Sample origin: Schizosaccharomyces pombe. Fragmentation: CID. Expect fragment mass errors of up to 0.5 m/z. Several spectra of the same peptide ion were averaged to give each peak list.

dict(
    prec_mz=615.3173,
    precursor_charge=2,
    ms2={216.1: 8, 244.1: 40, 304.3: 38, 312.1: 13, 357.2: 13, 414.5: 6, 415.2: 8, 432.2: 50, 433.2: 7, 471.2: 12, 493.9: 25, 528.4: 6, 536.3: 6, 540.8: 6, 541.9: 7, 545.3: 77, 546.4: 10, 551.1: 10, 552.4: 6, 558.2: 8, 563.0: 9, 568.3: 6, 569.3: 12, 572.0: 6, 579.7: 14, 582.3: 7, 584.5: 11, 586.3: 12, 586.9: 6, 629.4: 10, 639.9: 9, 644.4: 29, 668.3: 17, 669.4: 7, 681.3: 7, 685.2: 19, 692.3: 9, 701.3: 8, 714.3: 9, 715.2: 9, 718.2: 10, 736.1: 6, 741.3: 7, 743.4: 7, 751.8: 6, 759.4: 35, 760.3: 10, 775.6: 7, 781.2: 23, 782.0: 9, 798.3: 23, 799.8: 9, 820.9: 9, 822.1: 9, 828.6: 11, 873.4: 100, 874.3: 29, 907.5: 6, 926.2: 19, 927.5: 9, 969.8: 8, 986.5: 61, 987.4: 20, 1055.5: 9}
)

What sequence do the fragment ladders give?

Precursor m/z 615.3173 at 2+ works out to 1228.620 Da neutral mass.

y series read C-terminus first; origin at water plus a proton (19.018):
y2 304.3: +285.3 = a gap (could be E + R, or V + W, in either order)
y3 432.2: +127.9 = K/Q
y4 545.3: +113.1 = L/I
y5 644.4: +99.1 = V
y6 759.4: +115.0 = D
y7 873.4: +114.0 = N
y8 986.5: +113.1 = L/I
How far from the last y ion to MH+? 243.1 = a gap (could be D + K/Q, or E + N, or G + W, or R + S, in either order)

Reading the b ions from the N-terminus, with a proton (1.007) as the start:
b2 244.1: +243.1 = a gap (could be D + K/Q, or E + N, or G + W, or R + S, in either order)
b3 357.2: +113.1 = L/I
b4 471.2: +114.0 = N
b5 586.3: +115.1 = D
b6 685.2: +98.9 = V
b7 798.3: +113.1 = L/I
b9 1055.5: +257.2 = a gap (could be A + W, or E + K/Q, or R + T, in either order)
MH+ - H2O - last b ion: 156.1 = R

The complement of y 304.3 lies 129.2 from b 1055.5: E

These steps get as far as <gap 243.1>LNDVL(K/Q)ER, leaving the gaps open. Leu and Ile weigh the same, so both are written L.

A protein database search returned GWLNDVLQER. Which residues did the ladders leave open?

The gap of 243.1 is GW, calculated 243.101.
The peptide's calculated mass is 1228.620 Da.

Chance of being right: 99%
Peak identities: 216.1 = a2 | 244.1 = b2 | 304.3 = y2 | 357.2 = b3 | 415.2 = y3-17 | 432.2 = y3 | 433.2 = y3 13C | 471.2 = b4 | 493.9 = y8^2+ | 545.3 = y4 | 546.4 = y4 13C | 558.2 = a5 | 568.3 = b5-18 | 569.3 = b5-17 | 586.3 = b5 | 586.9 = y9^2+ | 644.4 = y5 | 668.3 = b6-17 | 669.4 = b6-17 13C | 685.2 = b6 | 741.3 = y6-18 | 759.4 = y6 | 760.3 = y6 13C | 798.3 = b7 | 873.4 = y7 | 874.3 = y7 13C | 986.5 = y8 | 987.4 = y8 13C | 1055.5 = b9